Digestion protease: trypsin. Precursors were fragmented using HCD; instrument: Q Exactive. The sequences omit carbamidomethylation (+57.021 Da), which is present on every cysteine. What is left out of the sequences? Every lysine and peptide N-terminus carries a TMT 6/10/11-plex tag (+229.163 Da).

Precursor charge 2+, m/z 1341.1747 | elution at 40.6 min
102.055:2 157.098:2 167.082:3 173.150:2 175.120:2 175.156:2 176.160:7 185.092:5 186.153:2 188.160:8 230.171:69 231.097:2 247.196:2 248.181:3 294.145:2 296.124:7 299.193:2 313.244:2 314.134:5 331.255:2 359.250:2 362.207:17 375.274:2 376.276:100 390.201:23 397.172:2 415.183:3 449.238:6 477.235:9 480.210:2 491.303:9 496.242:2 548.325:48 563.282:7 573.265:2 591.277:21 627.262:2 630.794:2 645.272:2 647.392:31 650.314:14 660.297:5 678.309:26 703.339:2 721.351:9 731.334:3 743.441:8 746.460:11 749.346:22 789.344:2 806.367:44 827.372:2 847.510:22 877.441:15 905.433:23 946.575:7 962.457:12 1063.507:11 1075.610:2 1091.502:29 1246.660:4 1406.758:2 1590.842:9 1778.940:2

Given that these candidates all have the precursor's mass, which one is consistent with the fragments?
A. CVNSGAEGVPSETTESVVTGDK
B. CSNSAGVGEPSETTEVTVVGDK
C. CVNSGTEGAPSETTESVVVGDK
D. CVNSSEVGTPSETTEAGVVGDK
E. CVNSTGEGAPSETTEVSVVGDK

Select B (CSNSAGVGEPSETTEVTVVGDK). The counts of b and y ions that match are 5 for A, 18 for B, 6 for C, 6 for D and 6 for E.

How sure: almost certain
Ions assigned:
ion	m/z
y1	376.276
y2	491.303
y3	548.325
y4	647.392
y5	746.460
y6	847.510
y7	946.575
y11	1406.758
y13	1590.842
b1	390.201
b2	477.235
b3	591.277
b4	678.309
b5	749.346
b6	806.367
b7	905.433
b8	962.457
b9	1091.502
y1-NH3	359.250
b3-H2O	573.265
b4-H2O	660.297
b5-H2O	731.334
b6-NH3	789.344
a1	362.207
a2	449.238
a3	563.282
a4	650.314
a5	721.351
a7	877.441
a9	1063.507
int. GV	157.098
int. PS-H2O	167.082
int. PS	185.092
int. ET	231.097
int. EPS-H2O	296.124
int. EPS	314.134
int. PSET	415.183
int. PSETTE	645.272
imm(E)	102.055
cleaved tag	230.171